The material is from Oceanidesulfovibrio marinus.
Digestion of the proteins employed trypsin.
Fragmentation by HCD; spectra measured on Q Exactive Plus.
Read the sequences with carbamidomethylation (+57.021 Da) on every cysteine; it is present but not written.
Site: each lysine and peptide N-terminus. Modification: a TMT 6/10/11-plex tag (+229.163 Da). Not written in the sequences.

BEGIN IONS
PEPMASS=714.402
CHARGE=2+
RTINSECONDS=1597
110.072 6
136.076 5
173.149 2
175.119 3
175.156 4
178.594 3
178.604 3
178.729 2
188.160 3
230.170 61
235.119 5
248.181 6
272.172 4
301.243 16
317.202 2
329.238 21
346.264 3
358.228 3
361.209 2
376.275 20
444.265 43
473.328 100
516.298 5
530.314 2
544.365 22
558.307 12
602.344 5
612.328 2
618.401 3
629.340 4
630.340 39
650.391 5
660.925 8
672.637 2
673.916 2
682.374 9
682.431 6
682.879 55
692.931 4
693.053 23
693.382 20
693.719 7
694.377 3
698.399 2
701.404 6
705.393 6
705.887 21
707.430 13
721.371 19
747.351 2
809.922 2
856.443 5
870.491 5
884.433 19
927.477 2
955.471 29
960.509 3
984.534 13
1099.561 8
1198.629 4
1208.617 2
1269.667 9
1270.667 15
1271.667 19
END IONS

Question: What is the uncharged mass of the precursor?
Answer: 1426.789 Da, calculated as (m/z − 1.00728) × 2.

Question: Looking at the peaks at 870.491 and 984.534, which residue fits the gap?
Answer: The gap equals 114.043 and corresponds to asparagine (N), which has a residue mass of 114.043.

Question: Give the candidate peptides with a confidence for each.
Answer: VDNYYAPK
Reliability: high, 99%

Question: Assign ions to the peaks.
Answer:
mz,ion
473.328,y2
230.170,cleaved tag
444.265,b2
955.471,b6
544.365,y3
329.238,b1
705.887,prec-NH3^2+
376.275,y1
884.433,b5
721.371,b4
301.243,a1
984.534,y6
707.430,y4
558.307,b3
1099.561,y7
705.393,prec-H2O^2+
856.443,a5
136.076,Imm-Y
870.491,y5
927.477,a6
530.314,a3

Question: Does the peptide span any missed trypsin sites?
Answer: The peptide contains none.

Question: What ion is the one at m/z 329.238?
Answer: That peak, m/z 329.238, is b1: the first residue (V), charge 1+.

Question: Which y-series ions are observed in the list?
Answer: y1, y2, y3, y4, y5, y6 and y7.